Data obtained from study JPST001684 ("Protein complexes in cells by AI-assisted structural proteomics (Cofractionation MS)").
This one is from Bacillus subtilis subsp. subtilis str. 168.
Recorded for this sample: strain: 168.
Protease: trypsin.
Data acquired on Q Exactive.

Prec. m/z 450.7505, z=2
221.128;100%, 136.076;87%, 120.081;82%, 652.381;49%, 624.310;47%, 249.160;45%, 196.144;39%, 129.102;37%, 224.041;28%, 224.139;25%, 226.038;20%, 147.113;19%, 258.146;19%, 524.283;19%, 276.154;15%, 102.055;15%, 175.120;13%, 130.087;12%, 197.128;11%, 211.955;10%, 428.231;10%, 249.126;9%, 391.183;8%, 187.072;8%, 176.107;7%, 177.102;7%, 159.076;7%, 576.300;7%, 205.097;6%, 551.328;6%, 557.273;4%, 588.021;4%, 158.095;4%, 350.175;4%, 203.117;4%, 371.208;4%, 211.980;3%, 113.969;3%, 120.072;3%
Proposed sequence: TFTTFRK
Estimated probability: 0.75
Other contenders: something else (prob. 0.25)
Measured neutral mass: 899.486 Da
Peak labels:
y1	147.113
y4	551.328
y5	652.381
b2	249.126
b3	350.175
y1-H2O	129.102
y1-NH3	130.087
a2	221.128
imm(F)	120.081